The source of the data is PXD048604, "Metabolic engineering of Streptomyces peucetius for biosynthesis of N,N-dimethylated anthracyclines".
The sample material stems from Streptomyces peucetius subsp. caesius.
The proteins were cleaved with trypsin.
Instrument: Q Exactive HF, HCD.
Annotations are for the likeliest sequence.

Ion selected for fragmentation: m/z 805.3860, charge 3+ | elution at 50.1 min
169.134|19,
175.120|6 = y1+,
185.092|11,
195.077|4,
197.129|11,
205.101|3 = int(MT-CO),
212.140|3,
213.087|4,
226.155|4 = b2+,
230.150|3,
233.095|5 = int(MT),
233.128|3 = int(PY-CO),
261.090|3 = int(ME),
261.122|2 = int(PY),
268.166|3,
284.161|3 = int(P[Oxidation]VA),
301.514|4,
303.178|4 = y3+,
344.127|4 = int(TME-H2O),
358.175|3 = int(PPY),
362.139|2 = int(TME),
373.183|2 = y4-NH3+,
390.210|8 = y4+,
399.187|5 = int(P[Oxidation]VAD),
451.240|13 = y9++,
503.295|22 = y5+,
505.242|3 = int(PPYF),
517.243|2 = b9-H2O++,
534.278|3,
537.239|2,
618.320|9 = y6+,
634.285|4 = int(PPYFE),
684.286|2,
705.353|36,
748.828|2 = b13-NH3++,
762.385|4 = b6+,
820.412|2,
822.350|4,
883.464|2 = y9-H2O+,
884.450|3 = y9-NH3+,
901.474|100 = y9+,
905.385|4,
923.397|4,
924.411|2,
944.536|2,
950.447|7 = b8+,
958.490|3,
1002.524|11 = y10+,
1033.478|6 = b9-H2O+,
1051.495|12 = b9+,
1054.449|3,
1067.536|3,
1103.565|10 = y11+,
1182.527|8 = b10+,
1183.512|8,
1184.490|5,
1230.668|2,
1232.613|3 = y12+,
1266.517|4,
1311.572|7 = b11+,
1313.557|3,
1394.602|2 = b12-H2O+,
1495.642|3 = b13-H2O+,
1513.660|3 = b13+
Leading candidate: KPPYFEGMTMETTP[Oxidation]VADISGAR (secure, 99%)
Formula: C105H164N26O35S2
Mass error: +2.8 ppm
Bonds covered: 13 of 21